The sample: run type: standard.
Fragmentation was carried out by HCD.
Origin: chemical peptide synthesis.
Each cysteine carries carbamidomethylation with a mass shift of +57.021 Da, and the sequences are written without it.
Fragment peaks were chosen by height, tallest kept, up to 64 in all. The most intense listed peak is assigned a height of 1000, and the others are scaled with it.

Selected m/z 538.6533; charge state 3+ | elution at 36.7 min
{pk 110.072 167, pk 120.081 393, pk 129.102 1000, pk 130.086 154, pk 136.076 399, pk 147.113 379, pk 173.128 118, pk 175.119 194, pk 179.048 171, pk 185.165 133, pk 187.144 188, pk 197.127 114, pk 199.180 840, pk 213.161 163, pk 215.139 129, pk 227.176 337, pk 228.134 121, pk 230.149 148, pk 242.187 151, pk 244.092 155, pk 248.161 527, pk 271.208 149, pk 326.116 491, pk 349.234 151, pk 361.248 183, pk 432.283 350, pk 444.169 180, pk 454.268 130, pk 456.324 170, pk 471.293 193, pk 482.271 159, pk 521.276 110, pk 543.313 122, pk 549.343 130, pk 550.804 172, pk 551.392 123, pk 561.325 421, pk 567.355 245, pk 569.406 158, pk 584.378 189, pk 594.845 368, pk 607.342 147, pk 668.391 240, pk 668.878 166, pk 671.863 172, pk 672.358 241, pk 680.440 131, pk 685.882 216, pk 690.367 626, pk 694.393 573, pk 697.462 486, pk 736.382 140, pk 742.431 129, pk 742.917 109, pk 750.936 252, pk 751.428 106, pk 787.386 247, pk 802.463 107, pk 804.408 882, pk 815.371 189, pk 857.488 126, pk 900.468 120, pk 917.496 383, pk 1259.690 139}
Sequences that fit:
1) LLKTIQLNEEALTK, probability 0.99
Modified residues: none
Formula: C72H128N18O23
Annotated peaks: 129.102: y1-H2O, 130.086: y1-NH3, 147.113: y1, 187.144: internal TI-CO, 197.127: internal TI-H2O, 199.180: a2, 215.139: internal TI, 227.176: b2, 228.134: internal LN, 230.149: y2-H2O, 242.187: internal LK, 244.092: internal NE, 248.161: y2, 349.234: b6 2+, 361.248: y3, 432.283: y4, 456.324: b4, 471.293: internal KTIQ, 543.313: y5-H2O, 551.392: b5-H2O, 561.325: y5, 569.406: b5, 672.358: y6-H2O, 680.440: b6-NH3, 685.882: y12-NH3 2+, 690.367: y6, 694.393: y12 2+, 697.462: b6, 750.936: y13 2+, 787.386: y7-NH3, 804.408: y7, 900.468: y8-NH3, 917.496: y8, 1259.690: y11